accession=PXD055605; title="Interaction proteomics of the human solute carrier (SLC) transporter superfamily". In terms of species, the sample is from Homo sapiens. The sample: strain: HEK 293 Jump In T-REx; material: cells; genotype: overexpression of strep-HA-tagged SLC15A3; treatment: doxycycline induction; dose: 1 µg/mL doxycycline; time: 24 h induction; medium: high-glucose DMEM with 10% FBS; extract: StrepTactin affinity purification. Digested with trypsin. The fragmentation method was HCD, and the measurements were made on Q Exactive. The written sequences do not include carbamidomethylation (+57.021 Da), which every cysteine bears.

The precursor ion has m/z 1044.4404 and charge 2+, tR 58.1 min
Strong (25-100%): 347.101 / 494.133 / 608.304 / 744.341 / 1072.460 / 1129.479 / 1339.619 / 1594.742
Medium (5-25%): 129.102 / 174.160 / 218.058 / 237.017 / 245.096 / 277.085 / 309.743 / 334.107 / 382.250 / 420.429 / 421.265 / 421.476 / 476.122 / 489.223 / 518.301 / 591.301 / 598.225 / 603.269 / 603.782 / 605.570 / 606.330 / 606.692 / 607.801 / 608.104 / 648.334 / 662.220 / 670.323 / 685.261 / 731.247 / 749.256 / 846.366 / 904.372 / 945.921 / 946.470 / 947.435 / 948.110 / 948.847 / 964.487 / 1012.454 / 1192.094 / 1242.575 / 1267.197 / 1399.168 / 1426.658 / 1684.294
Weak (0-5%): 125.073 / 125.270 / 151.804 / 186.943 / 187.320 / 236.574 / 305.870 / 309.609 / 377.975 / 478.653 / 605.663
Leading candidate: CGEM[Oxidation]PASPLGPACPSAGCPR, probability 99%
Precursor error: -1.5 ppm
Share of listed intensity explained: 61%
Backbone bonds with an ion: 11 of 19
Protein match: Solute carrier family 15 member 3 (SLC15A3, Q8IY34)
Protein's organism: Homo sapiens
Measured neutral mass: 2086.866 Da
Peak identities: 489.22 y4, 744.34 y7, 904.37 y8, 1072.46 y10, 1129.48 y11, 1242.58 y12, 1339.62 y13, 1426.66 y14, 1594.74 y16, 218.06 b2, 347.10 b3, 494.13 b4, 662.22 b6, 749.26 b7, 476.12 b4-18, 598.23 b6-64, 685.26 b7-64, 731.25 b7-18, 245.10 int(M[Oxidation]P), 277.09 int(EM[Oxidation]), 334.11 int(GEM[Oxidation])